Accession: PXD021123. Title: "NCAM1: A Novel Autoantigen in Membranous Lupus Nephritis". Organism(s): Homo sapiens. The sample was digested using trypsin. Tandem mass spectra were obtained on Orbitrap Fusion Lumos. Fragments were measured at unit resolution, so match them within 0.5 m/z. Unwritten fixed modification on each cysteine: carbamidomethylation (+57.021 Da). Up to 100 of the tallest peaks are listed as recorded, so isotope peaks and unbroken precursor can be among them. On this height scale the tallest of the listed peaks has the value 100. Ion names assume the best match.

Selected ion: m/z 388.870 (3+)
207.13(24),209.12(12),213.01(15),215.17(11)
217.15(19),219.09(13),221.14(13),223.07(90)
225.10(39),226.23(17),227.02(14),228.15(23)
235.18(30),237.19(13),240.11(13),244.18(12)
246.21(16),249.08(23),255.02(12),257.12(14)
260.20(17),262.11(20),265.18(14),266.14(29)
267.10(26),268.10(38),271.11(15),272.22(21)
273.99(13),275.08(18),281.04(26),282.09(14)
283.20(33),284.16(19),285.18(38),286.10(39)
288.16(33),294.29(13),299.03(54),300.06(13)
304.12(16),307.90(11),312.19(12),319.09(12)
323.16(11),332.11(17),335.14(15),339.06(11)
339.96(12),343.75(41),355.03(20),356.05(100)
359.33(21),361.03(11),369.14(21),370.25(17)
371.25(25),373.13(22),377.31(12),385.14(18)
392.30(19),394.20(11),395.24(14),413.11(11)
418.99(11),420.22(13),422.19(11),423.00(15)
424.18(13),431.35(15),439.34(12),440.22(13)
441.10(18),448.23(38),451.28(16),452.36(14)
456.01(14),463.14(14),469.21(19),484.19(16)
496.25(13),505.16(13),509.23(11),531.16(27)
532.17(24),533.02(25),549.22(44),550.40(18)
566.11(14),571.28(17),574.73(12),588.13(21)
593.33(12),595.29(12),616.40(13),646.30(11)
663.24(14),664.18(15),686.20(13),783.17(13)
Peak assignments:
y2 288.16
y3 448.23
y4 549.22
y6++ 392.30
b2 285.18
b4 469.21
b4++ 235.18
b5 616.40
b6++ 359.33
b7++ 439.34
y4 iso1 550.40
Suggested sequence: QRPSFTCLR
How sure: 0.99
Modified residues: only the fixed ones
Theoretical neutral mass: 1163.5870 Da
Explained intensity: 14%
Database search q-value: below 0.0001
Precursor neutral mass: 1163.588 Da